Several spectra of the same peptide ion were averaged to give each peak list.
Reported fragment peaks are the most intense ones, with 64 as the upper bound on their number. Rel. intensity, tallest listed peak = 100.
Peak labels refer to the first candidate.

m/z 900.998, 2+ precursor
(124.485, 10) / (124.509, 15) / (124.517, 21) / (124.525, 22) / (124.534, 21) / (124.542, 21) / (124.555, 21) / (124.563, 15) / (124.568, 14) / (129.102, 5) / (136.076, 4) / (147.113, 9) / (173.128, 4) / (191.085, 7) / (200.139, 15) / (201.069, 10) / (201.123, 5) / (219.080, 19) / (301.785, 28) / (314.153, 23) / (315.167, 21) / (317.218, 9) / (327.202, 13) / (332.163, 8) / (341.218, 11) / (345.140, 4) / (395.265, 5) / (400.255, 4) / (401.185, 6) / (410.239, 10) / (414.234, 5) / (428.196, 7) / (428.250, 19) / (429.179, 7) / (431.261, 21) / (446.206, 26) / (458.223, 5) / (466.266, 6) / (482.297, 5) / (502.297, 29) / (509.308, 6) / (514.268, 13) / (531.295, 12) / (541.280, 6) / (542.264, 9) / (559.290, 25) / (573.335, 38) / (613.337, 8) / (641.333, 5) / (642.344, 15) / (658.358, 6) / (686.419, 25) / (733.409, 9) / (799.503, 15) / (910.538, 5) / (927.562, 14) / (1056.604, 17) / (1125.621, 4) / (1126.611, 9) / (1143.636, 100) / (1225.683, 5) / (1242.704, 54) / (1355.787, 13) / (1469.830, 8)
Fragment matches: [(129.102, "y1-H2O+"), (147.113, "y1+"), (173.128, "int(SL-CO)"), (191.085, "a2+"), (201.069, "b2-H2O+"), (201.123, "int(SL)"), (219.080, "b2+"), (314.153, "b3-H2O+"), (315.167, "int(SLN)"), (317.218, "y3+"), (327.202, "int(NLV)"), (332.163, "b3+"), (341.218, "int(LNL)"), (345.140, "int(SEQ)"), (400.255, "y8++"), (414.234, "y4-NH3+"), (428.196, "b4-H2O+"), (428.250, "int(SLNL)"), (429.179, "b4-NH3+"), (431.261, "y4+"), (446.206, "b4+"), (458.223, "int(SEQL)"), (502.297, "y5+"), (531.295, "a5+"), (541.280, "b5-H2O+"), (542.264, "b5-NH3+"), (559.290, "b5+"), (573.335, "y6+"), (613.337, "y12-NH3++"), (641.333, "b6-NH3+"), (658.358, "b6+"), (686.419, "y7+"), (799.503, "y8+"), (910.538, "y9-NH3+"), (927.562, "y9+"), (1056.604, "y10+"), (1125.621, "y11-H2O+"), (1126.611, "y11-NH3+"), (1143.636, "y11+"), (1225.683, "y12-NH3+"), (1242.704, "y12+"), (1355.787, "y13+"), (1469.830, "y14+")]
Candidate: MSLNLVSEQLLAANGLK (99%)
Protein match: Metalloprotease TldD (tldD, P0AGG8)
Residues whose order the peaks leave open: M1-S2, G15-L16

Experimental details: Derived from Escherichia coli. Note that fragmentation was by HCD.